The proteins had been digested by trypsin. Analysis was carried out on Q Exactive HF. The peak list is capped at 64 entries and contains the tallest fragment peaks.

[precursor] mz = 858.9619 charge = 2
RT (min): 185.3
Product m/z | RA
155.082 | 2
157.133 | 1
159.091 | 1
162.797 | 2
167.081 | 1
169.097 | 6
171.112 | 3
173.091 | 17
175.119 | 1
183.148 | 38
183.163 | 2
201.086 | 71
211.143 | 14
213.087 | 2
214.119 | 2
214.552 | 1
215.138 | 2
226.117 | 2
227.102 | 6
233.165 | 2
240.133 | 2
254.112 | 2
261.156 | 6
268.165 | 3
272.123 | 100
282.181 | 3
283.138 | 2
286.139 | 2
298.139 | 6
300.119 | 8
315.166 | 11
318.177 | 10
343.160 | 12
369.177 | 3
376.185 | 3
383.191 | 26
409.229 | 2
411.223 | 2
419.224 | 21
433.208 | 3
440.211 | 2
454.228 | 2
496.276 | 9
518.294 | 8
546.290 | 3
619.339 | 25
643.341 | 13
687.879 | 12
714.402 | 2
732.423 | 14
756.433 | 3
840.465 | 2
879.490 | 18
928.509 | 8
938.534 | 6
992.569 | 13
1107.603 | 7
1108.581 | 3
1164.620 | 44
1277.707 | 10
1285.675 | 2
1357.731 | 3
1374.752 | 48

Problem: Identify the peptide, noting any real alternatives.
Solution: AEAAPLGDLFITVTGNK 0.99

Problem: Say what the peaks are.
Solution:
261.156,y2
318.177,y3
419.224,y4
518.294,y5
619.339,y6
732.423,y7
879.490,y8
992.569,y9
1107.603,y10
1164.620,y11
1277.707,y12
1374.752,y13
687.879,y13++
201.086,b2
272.123,b3
343.160,b4
440.211,b5
714.402,y7-H2O
1357.731,y13-NH3
254.112,b3-H2O
173.091,a2
315.166,a4
169.097,int(AP)
171.112,int(LG)
183.148,int(PL-CO)
211.143,int(PL)
215.138,int(IT)
240.133,int(AAP)
268.165,int(PLG)
282.181,int(APL)
286.139,int(LGD)
369.177,int(EAAP)
376.185,int(DLF)
383.191,int(PLGD)
433.208,int(GDLF)
496.276,int(PLGDL)
643.341,int(PLGDLF)

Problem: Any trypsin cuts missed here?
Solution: No, none.

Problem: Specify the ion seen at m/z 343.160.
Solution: For m/z 343.160, the assignment is b4: the first 4 residues (AEAA), charge 1+.

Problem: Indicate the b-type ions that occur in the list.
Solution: b2, b3, b4 and b5.

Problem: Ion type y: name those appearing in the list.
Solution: y2, y3, y4, y5, y6, y7, y8, y9, y10, y11, y12 and y13.